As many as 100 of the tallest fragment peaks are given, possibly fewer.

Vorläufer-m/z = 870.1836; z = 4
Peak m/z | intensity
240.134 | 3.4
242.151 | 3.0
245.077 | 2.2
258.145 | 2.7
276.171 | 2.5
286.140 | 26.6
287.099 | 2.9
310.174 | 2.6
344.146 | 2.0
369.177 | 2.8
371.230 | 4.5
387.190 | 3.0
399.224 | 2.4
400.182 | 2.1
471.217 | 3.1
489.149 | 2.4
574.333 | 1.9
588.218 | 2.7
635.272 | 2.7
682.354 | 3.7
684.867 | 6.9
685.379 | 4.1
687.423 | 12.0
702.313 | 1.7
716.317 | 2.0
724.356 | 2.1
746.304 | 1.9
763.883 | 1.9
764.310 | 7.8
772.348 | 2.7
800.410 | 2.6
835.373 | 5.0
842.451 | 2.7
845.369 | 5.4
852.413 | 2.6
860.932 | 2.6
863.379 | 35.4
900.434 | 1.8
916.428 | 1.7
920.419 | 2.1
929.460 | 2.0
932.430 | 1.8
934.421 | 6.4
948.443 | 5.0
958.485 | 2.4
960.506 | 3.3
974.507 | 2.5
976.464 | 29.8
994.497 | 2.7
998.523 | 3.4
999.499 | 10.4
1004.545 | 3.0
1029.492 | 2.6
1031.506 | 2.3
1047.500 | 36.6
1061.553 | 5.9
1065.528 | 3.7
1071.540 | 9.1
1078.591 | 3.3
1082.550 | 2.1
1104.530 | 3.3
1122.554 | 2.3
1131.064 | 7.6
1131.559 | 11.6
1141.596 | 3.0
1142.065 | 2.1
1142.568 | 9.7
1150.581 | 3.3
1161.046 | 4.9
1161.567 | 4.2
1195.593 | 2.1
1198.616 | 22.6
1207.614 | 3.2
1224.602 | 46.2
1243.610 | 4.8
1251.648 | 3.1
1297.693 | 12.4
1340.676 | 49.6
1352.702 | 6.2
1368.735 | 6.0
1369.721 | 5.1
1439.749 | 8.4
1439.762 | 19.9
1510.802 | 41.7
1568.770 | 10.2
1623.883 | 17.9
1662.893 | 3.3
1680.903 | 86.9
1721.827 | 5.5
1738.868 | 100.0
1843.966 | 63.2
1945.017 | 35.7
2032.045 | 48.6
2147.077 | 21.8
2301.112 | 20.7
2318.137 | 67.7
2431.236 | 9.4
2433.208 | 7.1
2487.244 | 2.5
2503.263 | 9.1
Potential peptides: {"FKDEDEVIALGNDSTYGLAAAVHTTD(+57.02)LNTAIR": "possible, 60%", "FKDEDEVIALGNDSTYGLAAAVH(+57.02)TTDLNTAIR": "unlikely, 15%"}
Too few site-determining ions to place the modification firmly.
Neutral mass: 3476.705 Da
Annotation (top candidate):
- internal-ALG, 242.151
- internal-DE, 245.077
- internal-D(+57.02)L-CO, 258.145
- b2, 276.171
- internal-D(+57.02)L, 286.140
- internal-GND, 287.099
- internal-DEV, 344.146
- internal-TD(+57.02)L-H2O, 369.177
- internal-TD(+57.02)L, 387.190
- internal-D(+57.02)LN, 400.182
- internal-DEDE, 489.149
- y5, 574.333
- b5, 635.272
- y12^2, 684.867
- y6, 687.423
- b6-H2O, 746.304
- b6, 764.310
- b7-H2O, 845.369
- b7, 863.379
- y8, 960.506
- b8, 976.464
- b9-H2O, 1029.492
- b9, 1047.500
- y9, 1061.553
- y20-NH3^2, 1065.528
- y21-NH3^2, 1122.554
- y21^2, 1131.064
- b22-H2O^2, 1131.559
- b10-H2O, 1142.568
- y10, 1198.616
- y23-NH3^2, 1207.614
- y11, 1297.693
- y12, 1368.735
- y13, 1439.762
- y14, 1510.802
- y15, 1623.883
- y16-H2O, 1662.893
- y16, 1680.903
- y17, 1843.966
- y18, 1945.017
- y19, 2032.045
- y20, 2147.077
- y22-NH3, 2301.112
- y22, 2318.137
- y23, 2431.236

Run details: Origin (species): Verticillium dahliae JR2. The sample: strain: JR2; material: mycelium; medium: simulated xylem medium; time: 2 days; extract: GFP pull-down eluate. Proteins were digested with trypsin. Note that the instrument was Q Exactive HF. Charge deconvolution was applied to those fragments whose charge was readable.